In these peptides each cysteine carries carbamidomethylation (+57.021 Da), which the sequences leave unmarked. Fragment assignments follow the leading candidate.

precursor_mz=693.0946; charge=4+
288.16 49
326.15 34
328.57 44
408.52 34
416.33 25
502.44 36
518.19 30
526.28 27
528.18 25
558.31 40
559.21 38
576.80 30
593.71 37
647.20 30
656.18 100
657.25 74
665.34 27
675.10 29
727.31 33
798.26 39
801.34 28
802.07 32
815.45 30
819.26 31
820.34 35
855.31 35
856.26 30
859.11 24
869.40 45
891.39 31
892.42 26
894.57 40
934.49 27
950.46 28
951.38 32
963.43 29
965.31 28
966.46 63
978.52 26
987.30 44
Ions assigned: [(288.16, "y2 +LR"), (518.19, "y4 +TE"), (647.20, "y5 +E"), (815.45, "y7 +PA"), (801.34, "y14++"), (859.11, "y15++ +D"), (894.57, "y16++ +A"), (951.38, "y17++ +I"), (656.18, "b6"), (328.57, "b6++"), (727.31, "b7 +A"), (798.26, "b8 +A"), (869.40, "b9 +A"), (934.49, "b18++")]
Putative peptide: KETAEPAAAIADVREEADSPAETELR
Conf.: firm, 99%
Elemental formula: C115H189N33O46
Theoretical neutral mass: 2768.3464 Da
Precursor mass error: +1.0 ppm
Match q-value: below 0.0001
From protein: Stage VI sporulation protein D (spoVID, P37963)
Organism: Bacillus subtilis

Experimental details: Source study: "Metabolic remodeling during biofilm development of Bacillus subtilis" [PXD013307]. Sample species: Bacillus subtilis subsp. subtilis NCIB 3610 = ATCC 6051 = DSM 10. The sample: strain: NCIB 3610; material: pellicle biofilm cells; time: 32 h. Protein cleavage by trypsin. Fragmentation used: HCD. Fragment m/z values are accurate only to about 0.5.